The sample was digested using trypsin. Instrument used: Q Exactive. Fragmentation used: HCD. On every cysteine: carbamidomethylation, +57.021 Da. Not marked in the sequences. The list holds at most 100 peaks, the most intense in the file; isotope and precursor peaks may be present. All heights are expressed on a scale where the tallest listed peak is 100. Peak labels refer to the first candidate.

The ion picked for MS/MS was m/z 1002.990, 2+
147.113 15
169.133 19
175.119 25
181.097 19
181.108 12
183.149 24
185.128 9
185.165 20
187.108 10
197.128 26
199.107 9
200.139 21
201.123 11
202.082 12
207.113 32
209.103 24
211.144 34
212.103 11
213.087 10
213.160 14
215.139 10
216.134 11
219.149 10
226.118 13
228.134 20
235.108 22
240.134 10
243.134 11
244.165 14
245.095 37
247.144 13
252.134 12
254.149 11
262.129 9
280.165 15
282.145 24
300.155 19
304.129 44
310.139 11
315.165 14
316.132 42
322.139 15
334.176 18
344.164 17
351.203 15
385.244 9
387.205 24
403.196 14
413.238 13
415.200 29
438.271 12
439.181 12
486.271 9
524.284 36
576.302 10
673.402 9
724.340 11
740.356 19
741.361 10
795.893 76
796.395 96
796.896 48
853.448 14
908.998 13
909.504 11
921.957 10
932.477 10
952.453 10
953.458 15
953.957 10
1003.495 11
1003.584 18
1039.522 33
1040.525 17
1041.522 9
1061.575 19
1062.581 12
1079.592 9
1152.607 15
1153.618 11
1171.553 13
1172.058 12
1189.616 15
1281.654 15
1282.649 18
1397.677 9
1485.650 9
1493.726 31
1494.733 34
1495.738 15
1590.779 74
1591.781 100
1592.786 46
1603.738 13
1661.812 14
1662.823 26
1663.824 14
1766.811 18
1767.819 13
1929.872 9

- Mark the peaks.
  y1 at 175.119 | y4 at 524.284 | y6 at 740.356 | y7 at 853.448 | y8 at 1039.522 | y9 at 1152.607 | y10 at 1281.654 | y12 at 1493.726 | y13 at 1590.779 | y13^2 at 795.893 | y14 at 1661.812 | y16^2 at 953.458 | b2 at 197.128 | b3 at 344.164 | b4 at 415.200 | b7 at 724.340 | b3-CH4SO at 280.165 | b4-CH4SO at 351.203 | a2 at 169.133 | a4 at 387.205 | internal PPD at 310.139 | internal PM[Oxidation]A at 316.132 | internal PPDE at 439.181 | y6 13C at 741.361 | y13^2 13C at 796.395 | y13^2 13C2 at 796.896 | y16^2 13C at 953.957 | y8 13C at 1040.525 | y8 13C2 at 1041.522 | y9 13C at 1153.618 | y10 13C at 1282.649 | y12 13C at 1494.733 | y12 13C2 at 1495.738 | y13 13C at 1591.781 | y13 13C2 at 1592.786 | y14 13C at 1662.823 | y14 13C2 at 1663.824

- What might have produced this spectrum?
  VPM[Oxidation]APPDEIWITDTTFR
Confidence: near certain